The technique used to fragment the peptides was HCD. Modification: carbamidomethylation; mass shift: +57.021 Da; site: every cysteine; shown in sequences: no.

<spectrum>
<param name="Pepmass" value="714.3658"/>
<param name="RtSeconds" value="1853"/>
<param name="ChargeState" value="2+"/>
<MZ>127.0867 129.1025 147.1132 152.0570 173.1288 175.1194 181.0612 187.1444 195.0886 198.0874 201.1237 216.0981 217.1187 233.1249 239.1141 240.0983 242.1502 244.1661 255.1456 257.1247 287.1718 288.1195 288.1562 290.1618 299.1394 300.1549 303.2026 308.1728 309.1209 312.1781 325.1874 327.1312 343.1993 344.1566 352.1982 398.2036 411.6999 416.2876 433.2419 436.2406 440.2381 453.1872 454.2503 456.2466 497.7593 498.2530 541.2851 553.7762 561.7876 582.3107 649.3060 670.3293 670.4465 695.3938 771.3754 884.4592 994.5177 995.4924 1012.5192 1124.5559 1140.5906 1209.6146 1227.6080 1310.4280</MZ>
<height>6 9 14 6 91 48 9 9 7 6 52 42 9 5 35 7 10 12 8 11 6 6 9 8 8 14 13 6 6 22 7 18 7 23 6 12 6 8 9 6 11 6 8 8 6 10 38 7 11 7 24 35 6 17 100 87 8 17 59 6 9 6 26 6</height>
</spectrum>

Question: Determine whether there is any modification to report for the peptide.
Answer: No modification to report.

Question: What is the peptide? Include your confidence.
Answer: SLSQQLTETQHR
Estimated confidence: confident
Runners-up: none in contention

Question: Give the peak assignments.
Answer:
a2+: 173.1288
y1+: 175.1194
int SQ-H2O: 198.0874
b2+: 201.1237
int SQ: 216.0981
int QL: 242.1502
int QQ: 257.1247
b3+: 288.1562
y2+: 312.1781
int QLT-H2O: 325.1874
int QLT: 343.1993
int SQQ: 344.1566
b4-H2O+: 398.2036
y3+: 440.2381
y8-H2O++: 497.7593
y8-NH3++: 498.2530
y4+: 541.2851
y9-H2O++: 561.7876
y5+: 670.3293
y6+: 771.3754
y7+: 884.4592
y8-H2O+: 994.5177
y8-NH3+: 995.4924
y8+: 1012.5192
y10+: 1227.6080